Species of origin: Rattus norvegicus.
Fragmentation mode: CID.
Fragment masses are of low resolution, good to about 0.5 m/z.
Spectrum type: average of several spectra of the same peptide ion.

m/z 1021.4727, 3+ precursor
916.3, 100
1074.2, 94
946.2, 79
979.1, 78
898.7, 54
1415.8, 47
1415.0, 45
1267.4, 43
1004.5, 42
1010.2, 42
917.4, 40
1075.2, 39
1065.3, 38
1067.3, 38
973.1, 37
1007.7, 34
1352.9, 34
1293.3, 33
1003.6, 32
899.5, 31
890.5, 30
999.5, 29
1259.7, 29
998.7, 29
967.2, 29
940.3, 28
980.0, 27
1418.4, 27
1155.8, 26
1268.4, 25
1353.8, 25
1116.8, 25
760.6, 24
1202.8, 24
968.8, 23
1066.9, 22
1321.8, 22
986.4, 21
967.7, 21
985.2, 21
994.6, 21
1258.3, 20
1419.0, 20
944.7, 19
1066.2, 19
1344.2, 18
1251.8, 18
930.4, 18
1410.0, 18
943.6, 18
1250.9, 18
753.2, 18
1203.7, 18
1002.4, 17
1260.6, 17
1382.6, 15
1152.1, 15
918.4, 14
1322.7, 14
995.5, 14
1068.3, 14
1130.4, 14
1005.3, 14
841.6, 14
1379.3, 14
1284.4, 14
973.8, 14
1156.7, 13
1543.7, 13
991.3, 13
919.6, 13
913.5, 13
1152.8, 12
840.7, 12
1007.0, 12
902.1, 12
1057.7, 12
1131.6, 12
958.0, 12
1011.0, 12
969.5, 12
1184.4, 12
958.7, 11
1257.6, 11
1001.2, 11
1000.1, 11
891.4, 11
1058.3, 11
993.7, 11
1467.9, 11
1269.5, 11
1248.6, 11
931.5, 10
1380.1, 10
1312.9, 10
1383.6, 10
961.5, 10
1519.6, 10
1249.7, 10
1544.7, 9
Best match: KVMWNTAVHSEFIHDHVDYGFQNC[+57.0215]K
Estimated confidence: 0.99
Molecular formula: C137H196N38O39S2; Theoretical neutral mass: 3061.3963 Da; From protein: Glutathione reductase (Gsr, P70619); Residues whose order the peaks leave open: V2-M3, N5-T6, A7-V8, H9-E11, F12-I13, V17-D18, G20-F21, N23-K25
Peaks accounted for: y6 at 753.2; y14++ at 890.5; b15++ at 898.7; y7 at 916.3; y7 isotope at 917.4; b8 at 930.4; b8 isotope at 931.5; y24+++ at 979.1; y17++ at 1066.9; b18++ at 1074.2; y9 at 1130.4; y9 isotope at 1131.6; y19++ at 1152.1; b21++ at 1257.6; y21++ at 1259.7; y10 at 1267.4; y10 isotope at 1268.4; b22++ at 1321.8; y22++ at 1352.9; y11 at 1382.6; y11 isotope at 1383.6; y12 at 1519.6; b13 at 1543.7; b13 isotope at 1544.7